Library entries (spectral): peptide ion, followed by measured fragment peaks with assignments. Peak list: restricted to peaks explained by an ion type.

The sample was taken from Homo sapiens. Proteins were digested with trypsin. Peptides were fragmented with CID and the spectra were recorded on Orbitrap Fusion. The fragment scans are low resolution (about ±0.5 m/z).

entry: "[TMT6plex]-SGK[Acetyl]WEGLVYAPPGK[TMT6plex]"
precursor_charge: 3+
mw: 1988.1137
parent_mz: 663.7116
mzs: [314.4, 376.2, 377.2, 433.3, 515.1, 530.2, 565.0, 627.4, 628.4, 646.6, 682.1, 698.5, 730.7, 807.7, 861.4, 1029.5, 1128.6, 1362.8, 1363.7]
intensities: [56, 32, 5, 8, 14, 15, 77, 100, 33, 86, 72, 9, 13, 13, 9, 7, 6, 10, 9]
annotation: ["y4++", "y1", "y1 iso1", "y2", "b7++", "y3", "b8++", "y4", "y4 iso1", "b9++", "b10++", "y5", "b11++", "b13++", "y6", "b7", "b8", "b10", "b10 iso1"]
Estimated confidence: 99%

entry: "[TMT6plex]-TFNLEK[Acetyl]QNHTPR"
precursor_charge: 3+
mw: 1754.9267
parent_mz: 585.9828
mzs: [272.2, 373.2, 461.8, 510.4, 566.9, 579.8, 624.3, 692.4, 705.3, 743.0, 834.4, 922.5]
intensities: [12, 17, 41, 14, 17, 100, 18, 20, 12, 16, 22, 10]
annotation: ["y2", "y3", "y7++", "y4", "b7++", "prec-H2O+++", "y5", "b9++", "b4", "b10++", "b5", "y7"]
Estimated confidence: 95%